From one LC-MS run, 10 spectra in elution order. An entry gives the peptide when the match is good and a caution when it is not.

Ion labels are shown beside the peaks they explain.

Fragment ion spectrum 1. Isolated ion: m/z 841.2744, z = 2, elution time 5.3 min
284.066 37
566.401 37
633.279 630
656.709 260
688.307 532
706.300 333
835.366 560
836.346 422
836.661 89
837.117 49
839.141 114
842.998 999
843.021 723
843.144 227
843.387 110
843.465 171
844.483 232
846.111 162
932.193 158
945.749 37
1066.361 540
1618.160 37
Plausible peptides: not identified

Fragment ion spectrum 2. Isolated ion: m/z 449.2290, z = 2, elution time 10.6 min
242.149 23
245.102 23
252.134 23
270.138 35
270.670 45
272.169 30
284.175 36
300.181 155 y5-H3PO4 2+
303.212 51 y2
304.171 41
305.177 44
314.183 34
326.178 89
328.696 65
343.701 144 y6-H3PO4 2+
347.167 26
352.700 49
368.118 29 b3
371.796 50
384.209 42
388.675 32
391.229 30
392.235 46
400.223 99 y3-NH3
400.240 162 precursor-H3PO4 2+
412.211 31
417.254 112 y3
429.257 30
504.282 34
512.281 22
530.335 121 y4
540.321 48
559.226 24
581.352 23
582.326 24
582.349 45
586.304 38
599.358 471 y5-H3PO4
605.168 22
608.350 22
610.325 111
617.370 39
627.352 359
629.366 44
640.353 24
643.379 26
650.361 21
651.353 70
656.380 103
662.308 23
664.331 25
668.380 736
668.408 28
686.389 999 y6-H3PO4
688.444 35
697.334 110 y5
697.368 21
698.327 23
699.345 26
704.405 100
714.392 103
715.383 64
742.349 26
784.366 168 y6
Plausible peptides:
1. ISS(ph)LNKR, moderate
2. ISS(ph)INKR, very low

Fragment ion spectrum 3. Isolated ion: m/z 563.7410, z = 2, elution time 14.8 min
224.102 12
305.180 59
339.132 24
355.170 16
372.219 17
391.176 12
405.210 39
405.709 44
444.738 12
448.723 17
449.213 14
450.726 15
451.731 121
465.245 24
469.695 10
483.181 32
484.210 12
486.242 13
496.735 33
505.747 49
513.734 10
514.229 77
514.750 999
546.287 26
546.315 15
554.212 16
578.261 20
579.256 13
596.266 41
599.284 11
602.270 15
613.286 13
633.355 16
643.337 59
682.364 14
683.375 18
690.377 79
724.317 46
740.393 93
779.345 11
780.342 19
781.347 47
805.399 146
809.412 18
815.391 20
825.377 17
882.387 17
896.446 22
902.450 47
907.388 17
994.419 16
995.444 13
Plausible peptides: unidentified

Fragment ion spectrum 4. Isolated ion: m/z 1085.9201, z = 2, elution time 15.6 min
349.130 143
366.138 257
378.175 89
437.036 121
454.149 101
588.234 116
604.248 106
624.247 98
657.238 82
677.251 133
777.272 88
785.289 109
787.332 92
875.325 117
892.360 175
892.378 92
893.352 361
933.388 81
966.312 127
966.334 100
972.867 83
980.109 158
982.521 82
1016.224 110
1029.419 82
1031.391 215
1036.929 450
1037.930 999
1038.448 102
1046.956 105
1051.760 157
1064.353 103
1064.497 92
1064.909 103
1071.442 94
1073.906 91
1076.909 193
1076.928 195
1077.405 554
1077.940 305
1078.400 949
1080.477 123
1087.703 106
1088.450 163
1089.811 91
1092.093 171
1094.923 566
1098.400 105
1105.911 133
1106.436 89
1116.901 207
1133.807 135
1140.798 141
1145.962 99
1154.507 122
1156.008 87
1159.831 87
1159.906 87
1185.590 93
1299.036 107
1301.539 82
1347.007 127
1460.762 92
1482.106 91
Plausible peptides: none found

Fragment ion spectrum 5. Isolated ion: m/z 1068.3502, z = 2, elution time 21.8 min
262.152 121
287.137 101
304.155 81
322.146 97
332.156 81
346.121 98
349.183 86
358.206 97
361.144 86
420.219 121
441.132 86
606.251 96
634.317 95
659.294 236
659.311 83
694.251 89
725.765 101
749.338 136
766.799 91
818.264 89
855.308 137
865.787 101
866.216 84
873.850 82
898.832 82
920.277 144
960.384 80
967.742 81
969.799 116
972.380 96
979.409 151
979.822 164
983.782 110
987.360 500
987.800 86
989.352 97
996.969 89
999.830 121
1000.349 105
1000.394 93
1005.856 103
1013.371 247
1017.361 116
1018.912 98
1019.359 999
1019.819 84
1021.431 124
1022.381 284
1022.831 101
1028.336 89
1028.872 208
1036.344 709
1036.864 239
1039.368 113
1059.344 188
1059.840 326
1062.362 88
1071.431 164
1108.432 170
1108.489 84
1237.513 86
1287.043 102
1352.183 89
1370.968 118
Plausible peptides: no reliable match

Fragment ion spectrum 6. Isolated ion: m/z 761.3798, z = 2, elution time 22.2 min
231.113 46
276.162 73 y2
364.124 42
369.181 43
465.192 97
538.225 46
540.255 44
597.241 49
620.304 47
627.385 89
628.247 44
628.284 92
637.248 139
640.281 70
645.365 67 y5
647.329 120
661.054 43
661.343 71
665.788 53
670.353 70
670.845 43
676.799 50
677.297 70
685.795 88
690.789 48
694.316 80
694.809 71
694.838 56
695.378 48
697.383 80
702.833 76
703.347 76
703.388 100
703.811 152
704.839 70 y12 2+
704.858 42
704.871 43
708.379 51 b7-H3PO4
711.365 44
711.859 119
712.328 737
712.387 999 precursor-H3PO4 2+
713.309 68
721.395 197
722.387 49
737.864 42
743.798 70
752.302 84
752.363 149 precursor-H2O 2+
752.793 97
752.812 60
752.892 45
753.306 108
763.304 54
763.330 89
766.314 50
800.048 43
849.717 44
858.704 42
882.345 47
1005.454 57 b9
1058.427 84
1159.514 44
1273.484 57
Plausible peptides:
1. LNRPS(ph)SAAQLQTR, low
2. LNRPSS(ph)AAQLQTR, very low

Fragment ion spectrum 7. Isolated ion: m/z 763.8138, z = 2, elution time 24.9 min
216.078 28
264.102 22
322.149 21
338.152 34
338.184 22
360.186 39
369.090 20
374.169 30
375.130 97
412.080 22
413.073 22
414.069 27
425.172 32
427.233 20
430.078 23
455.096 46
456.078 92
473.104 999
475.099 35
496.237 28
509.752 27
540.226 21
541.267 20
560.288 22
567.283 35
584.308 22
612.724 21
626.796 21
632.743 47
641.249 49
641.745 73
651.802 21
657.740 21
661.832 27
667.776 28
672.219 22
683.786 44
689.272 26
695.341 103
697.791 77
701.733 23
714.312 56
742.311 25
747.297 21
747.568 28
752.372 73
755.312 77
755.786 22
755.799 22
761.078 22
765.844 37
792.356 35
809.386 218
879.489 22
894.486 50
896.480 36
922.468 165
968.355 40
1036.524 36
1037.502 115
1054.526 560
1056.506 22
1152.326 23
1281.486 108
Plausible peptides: none found

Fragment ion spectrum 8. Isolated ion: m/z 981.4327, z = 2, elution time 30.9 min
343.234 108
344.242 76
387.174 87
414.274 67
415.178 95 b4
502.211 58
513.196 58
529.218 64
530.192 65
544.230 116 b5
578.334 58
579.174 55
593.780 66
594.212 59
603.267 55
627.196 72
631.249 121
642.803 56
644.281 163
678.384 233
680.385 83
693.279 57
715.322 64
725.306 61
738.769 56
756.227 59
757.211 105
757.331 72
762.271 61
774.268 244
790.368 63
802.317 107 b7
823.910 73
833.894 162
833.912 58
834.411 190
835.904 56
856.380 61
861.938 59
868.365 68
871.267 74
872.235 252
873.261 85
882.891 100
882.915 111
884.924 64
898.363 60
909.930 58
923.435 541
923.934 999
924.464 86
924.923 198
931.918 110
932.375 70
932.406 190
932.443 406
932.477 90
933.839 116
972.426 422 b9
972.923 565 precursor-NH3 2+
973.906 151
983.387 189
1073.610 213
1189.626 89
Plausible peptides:
1. AVDEEEEAVEERRNMR, very low

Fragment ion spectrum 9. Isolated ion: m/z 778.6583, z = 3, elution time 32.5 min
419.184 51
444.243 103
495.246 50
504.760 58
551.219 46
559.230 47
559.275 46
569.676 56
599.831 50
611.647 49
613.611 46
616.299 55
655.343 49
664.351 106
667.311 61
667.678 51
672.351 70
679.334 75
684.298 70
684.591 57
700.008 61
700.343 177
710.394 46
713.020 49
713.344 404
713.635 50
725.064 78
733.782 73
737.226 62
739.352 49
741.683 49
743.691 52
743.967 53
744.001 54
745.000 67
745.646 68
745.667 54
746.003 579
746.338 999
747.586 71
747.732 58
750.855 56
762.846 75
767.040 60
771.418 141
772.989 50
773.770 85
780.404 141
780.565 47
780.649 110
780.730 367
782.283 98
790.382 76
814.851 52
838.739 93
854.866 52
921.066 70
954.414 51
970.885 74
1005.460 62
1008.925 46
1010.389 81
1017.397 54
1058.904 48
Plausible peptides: not identified

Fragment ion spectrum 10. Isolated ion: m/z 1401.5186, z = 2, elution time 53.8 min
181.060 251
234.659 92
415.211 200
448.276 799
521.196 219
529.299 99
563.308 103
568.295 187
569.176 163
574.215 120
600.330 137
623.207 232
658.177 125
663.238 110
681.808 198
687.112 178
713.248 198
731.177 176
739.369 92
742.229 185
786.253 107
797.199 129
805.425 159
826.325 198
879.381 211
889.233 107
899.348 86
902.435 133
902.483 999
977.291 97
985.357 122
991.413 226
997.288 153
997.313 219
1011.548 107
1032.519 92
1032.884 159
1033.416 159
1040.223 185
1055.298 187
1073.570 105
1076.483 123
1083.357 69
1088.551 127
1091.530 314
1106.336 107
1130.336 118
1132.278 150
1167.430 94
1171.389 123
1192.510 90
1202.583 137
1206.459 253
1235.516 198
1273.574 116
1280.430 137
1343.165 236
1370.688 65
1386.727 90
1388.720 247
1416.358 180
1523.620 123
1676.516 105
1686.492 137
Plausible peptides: unassigned

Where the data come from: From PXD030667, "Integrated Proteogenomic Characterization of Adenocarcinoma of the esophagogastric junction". The sample was taken from Homo sapiens. The proteins had been digested by trypsin. Run on autoflex.